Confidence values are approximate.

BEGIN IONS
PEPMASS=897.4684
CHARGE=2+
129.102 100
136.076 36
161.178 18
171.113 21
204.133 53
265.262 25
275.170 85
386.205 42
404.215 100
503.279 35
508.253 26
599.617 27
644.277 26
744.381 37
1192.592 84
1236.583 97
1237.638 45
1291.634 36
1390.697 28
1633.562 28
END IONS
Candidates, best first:
1. KTGSAIADGVEYVVEAGK 90%
PTMs: none
Theoretical neutral mass: 1792.9207 Da
Mass error: +0.9 ppm
Bond coverage: 7 of 17
Order not shown by the fragments: K1-I6, A7-D8, G9-Y12, G17-K18
Fragment assignments: 129.102 is y1-H2O, 404.215 is y4, 1236.583 is y12, 275.170 is y3, 1192.592 is b12, 204.133 is y2, 386.205 is y4-H2O, 744.381 is b8, 1291.634 is b13, 136.076 is immonium Y, 503.279 is y5, 1390.697 is b14

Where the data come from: The study's record names Spodoptera frugiperda and Trichoplusia ni. Conditions of this sample: strain: High Five; material: cells; extract: tryptic peptides, high pH reversed-phase prefractionated; method: MaxQuant Andromeda peak list, HCD FTMS. The digesting enzyme was trypsin. The software merged each recognised isotope cluster into one peak at charge 1.